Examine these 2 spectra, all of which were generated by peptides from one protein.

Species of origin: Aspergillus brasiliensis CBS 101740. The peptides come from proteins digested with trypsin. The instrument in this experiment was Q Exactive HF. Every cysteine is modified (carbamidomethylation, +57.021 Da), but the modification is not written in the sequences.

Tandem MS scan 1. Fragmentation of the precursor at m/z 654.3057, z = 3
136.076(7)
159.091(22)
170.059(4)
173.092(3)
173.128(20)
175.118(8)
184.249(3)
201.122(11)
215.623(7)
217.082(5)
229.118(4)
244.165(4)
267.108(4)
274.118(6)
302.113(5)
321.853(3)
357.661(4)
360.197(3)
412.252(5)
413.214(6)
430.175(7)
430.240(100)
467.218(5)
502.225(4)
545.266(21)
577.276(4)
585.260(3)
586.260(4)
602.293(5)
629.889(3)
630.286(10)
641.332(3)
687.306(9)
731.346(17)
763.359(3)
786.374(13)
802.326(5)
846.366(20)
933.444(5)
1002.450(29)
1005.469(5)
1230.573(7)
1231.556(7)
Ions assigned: y1 at 175.118 | y4 at 430.240 | y4(2+) at 215.623 | y5 at 545.266 | y6 at 731.346 | y7 at 846.366 | b2 at 201.122 | b4 at 467.218 | b5 at 630.286 | b6 at 687.306 | b7 at 786.374 | b9 at 1002.450 | y4-NH3 at 413.214 | y6-NH3(2+) at 357.661 | a2 at 173.128 | a5 at 602.293 | int TD at 217.082 | int VE at 229.118 | int EH at 267.108 | int DW-CO at 274.118 | int DW at 302.113 | Y immonium at 136.076 | W immonium at 159.091
Proposed peptides: {"TVEHYGVTDIDWDPTGR": "very strong, 99%"}

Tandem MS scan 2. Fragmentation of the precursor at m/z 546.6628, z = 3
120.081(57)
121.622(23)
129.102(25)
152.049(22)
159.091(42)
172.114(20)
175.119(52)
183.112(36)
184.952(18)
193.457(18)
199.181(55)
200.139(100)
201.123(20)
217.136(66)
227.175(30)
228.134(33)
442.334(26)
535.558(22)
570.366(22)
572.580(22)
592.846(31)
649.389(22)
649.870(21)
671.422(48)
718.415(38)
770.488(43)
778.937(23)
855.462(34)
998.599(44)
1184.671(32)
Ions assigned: y1 at 175.119 | y5 at 570.366 | y6 at 671.422 | y7 at 770.488 | y9 at 998.599 | y10 at 1184.671 | y10(2+) at 592.846 | y11(2+) at 649.389 | b2 at 228.134 | a2 at 200.139 | int VT-H2O at 183.112 | int II-CO at 199.181 | int VT at 201.123 | int II at 227.175 | W immonium at 159.091
Proposed peptides: {"NIIIWDIVTGKPLR": "very strong, 99%"}

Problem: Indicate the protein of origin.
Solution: Eukaryotic translation initiation factor 3 subunit B (PRT1, A0A1L9UT52).

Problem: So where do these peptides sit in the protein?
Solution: NIIIWDIVTGKPLR (273-286), TVEHYGVTDIDWDPTGR (570-586).

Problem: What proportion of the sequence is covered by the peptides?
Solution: 31 of 740 residues, which is 4%.